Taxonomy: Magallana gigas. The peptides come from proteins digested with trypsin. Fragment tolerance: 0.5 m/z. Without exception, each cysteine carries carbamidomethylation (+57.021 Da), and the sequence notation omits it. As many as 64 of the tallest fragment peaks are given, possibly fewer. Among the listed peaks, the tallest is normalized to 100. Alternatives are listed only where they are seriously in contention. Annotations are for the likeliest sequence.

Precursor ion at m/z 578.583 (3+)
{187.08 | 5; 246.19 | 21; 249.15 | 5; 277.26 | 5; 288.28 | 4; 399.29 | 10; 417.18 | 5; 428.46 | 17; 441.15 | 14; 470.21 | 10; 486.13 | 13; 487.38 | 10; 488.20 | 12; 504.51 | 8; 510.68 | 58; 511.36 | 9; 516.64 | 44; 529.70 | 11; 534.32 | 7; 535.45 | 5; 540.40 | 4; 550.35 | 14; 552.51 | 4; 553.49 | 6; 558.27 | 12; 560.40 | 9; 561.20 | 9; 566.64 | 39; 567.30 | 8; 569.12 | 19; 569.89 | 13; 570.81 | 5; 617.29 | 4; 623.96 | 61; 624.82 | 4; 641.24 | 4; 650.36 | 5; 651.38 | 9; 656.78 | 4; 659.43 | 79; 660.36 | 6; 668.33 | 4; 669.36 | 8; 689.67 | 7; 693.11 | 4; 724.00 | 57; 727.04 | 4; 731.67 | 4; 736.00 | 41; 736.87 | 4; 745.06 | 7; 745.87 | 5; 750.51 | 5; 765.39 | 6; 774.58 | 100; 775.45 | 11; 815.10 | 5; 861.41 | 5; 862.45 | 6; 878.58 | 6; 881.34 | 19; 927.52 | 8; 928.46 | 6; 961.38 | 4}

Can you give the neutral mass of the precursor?
A neutral mass of 1732.727 Da follows from (m/z − 1.00728) × 3.

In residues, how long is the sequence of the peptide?
The peptide has 16 residues.

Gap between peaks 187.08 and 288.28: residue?
The spacing comes out at 101.20. That corresponds to threonine (T), residue mass 101.05.

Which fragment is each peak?
187.08 = b2 | 246.19 = y2 | 288.28 = b3 | 399.29 = b4-18 | 417.18 = b4 | 428.46 = y8^2+ | 470.21 = b5-18 | 486.13 = y9^2+ | 488.20 = b5 | 516.64 = y14^3+ | 550.35 = y10^2+ | 617.29 = b6-18 | 623.96 = y11^2+ | 659.43 = y12^2+ | 724.00 = y13^2+ | 736.00 = b14-18^2+ | 774.58 = y14^2+

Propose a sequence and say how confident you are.
DATEAFEDVGHSNDAR, probability 0.99

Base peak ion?
The signal at m/z 774.58 corresponds to y14^2+, namely the last 14 residues (TEAFEDVGHSNDAR), charge 2+.

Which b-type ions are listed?
b2, b3, b4 and b5.